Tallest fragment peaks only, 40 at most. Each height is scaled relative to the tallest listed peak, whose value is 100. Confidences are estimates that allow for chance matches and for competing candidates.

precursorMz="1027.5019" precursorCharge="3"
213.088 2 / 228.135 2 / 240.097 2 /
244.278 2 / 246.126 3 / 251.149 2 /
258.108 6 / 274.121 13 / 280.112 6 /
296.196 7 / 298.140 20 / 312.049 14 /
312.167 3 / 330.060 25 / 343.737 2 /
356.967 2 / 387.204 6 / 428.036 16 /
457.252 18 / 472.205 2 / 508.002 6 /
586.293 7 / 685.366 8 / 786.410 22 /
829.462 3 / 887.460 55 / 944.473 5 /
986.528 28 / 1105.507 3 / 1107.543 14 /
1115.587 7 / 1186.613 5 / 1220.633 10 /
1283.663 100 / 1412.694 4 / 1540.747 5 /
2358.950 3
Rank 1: IC[Carbamidomethyl]LFTLSDDGFLSAQEPAEVTTVEGAGPR (fairly high)
PTMs: carbamidomethylation on C2
Chemical formula: C134H210N34O47S
Monoisotopic mass: 3079.4808 Da
Intensity explained: 71%
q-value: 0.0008
Measured neutral mass: 3079.484 Da
Residues whose order the peaks leave open: I1-C2, F4-A14, G25-R29
Peak labels: internal-QE-H2O at 240.097; a2 at 246.126; internal-QE at 258.108; b2 at 274.121; internal-EPA at 298.140; y3-NH3 at 312.167; b3 at 387.204; y5 at 457.252; y6 at 586.293; y7 at 685.366; y8 at 786.410; y9 at 887.460; y10 at 986.528; y11 at 1115.587; y12 at 1186.613; y13 at 1283.663; y14 at 1412.694; b14 at 1540.747

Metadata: Enzyme: trypsin.